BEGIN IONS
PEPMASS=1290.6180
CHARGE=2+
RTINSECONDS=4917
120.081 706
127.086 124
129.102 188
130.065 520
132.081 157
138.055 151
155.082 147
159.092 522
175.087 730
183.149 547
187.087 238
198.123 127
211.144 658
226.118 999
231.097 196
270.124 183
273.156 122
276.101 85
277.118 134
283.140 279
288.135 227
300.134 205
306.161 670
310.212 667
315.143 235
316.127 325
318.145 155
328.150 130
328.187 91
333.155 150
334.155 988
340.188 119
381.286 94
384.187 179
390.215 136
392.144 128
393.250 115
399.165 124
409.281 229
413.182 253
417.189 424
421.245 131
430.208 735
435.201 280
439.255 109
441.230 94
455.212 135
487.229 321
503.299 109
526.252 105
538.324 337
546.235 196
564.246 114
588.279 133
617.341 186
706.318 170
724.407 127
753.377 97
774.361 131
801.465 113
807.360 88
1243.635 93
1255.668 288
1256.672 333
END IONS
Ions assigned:
ion	m/z
y2 +QW	333.155
y3 +P	430.208
y4 +G	487.229
y5 +T	588.279
y6 +W	774.361
b2 +FW	334.155
b3 +T	435.201
b4 +E	564.246
y1-H2O	187.087
y2-H2O	315.143
y2-NH3	316.127
y3-NH3	413.182
b3-H2O	417.189
b4-H2O	546.235
a2	306.161
internal GPQ	283.140
internal PIV	310.212
internal TEP	328.150
internal VVE	328.187
internal EPI	340.188
internal TGPQ	384.187
internal DFE	392.144
internal PIVV	409.281
internal EPIV	439.255
internal PIVVE	538.324
internal PIVVEW	724.407
Imm-F	120.081
Imm-W	159.092
Putative peptide: FWTEPIVVEWKDFEWTGPQW - high, 90%
Molecular formula: C128H166N26O32
Monoisotopic mass: 2579.2161 Da
Precursor mass error: +2.1 ppm
Share of listed intensity explained: 52%
Bonds covered: 8 of 19
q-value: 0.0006

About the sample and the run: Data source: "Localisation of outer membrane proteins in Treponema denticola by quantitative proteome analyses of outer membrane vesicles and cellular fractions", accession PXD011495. The sample comes from Treponema denticola ATCC 35405. Sample conditions: strain: ATCC 35405. Proteins were proteolysed with trypsin. The instrument used was Q Exactive.